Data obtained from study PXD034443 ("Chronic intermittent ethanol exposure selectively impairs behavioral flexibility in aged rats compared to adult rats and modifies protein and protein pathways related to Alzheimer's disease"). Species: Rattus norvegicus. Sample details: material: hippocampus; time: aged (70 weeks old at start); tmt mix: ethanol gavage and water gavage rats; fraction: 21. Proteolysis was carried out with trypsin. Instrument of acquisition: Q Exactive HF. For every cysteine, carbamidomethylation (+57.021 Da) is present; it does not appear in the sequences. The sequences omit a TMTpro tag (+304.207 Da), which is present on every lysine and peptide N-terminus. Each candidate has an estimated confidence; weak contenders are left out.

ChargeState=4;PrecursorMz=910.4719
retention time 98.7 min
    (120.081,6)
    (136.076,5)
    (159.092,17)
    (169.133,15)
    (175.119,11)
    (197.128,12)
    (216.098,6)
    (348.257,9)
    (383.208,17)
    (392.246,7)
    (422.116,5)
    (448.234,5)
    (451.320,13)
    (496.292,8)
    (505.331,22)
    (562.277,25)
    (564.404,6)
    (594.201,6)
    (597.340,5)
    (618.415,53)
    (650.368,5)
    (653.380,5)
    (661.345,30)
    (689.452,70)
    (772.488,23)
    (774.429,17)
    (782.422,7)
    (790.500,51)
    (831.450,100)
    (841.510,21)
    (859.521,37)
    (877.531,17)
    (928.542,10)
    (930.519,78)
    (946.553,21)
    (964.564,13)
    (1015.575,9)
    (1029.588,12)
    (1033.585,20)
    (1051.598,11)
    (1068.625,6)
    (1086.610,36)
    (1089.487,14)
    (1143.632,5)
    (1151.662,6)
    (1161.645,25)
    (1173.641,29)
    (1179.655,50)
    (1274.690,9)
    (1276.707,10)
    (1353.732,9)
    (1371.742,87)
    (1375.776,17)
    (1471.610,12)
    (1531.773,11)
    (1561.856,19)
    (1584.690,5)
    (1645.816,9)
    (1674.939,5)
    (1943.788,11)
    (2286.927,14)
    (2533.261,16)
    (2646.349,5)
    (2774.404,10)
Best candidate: SILATSSSQPVWLTAM[Oxidation]NCPTSGVVGLVNCLR (0.99)
Modified residues: oxidation on M16
Formula: C150[13C]7H261N41[15N]2O49S3
Calculated monoisotopic mass: 3637.8591 Da
Precursor mass error: -0.2 ppm
Matched intensity: 84%
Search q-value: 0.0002
Taxon: Rattus norvegicus
Precursor neutral mass: 3637.858 Da
Labelled peaks: 159.092: imm(W), 169.133: PV-CO internal, 175.119: y1, 197.128: PV internal, 216.098: SQ internal, 383.208: PVW internal, 392.246: b1, 422.116: M[Oxidation]NC internal, 448.234: y3, 496.292: PVWL internal, 505.331: b2, 562.277: y4, 597.340: PVWLT internal, 618.415: b3, 661.345: y5, 689.452: b4, 772.488: b5-H2O, 774.429: y6, 790.500: b5, 831.450: y7, 859.521: b6-H2O, 877.531: b6, 930.519: y8, 946.553: b7-H2O, 964.564: b7, 1029.588: y9, 1033.585: b8-H2O, 1051.598: b8, 1086.610: y10, 1151.662: a9, 1161.645: b9-H2O, 1173.641: y11, 1179.655: b9, 1274.690: y12, 1276.707: b10, 1353.732: y13-H2O, 1371.742: y13, 1375.776: b11, 1531.773: y14, 1561.856: b12, 1645.816: y15, 1674.939: b13